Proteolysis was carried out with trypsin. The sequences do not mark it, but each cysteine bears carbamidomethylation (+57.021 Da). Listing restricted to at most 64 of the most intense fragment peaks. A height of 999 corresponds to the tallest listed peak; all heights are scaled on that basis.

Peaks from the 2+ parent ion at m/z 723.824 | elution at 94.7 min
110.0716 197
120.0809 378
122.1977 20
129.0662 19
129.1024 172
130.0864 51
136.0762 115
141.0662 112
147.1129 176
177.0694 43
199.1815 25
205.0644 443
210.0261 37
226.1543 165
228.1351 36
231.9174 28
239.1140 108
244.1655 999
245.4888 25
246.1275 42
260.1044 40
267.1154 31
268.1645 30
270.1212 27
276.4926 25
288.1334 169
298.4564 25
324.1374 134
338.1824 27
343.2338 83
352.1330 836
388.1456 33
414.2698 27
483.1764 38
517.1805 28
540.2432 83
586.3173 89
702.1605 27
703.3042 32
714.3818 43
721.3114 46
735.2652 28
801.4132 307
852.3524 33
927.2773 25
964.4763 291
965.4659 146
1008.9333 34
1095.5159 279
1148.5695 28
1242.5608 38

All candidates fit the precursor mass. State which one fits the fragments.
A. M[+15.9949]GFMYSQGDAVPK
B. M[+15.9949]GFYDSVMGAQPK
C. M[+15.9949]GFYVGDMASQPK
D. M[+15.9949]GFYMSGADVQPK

A
The counts of b and y ions that match are 12 for A, 6 for B, 6 for C and 9 for D.

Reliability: confident
Marked peaks:
147.1129	y1
244.1655	y2
343.2338	y3
414.2698	y4
586.3173	y6
714.3818	y7
801.4132	y8
964.4763	y9
1095.5159	y10
205.0644	b2
352.1330	b3
483.1764	b4
129.1024	y1-H2O
130.0864	y1-NH3
226.1543	y2-H2O
141.0662	b2-CH4SO
288.1334	b3-CH4SO
177.0694	a2
324.1374	a3
268.1645	internal AVP
388.1456	internal SQGD
120.0809	imm. F
136.0762	imm. Y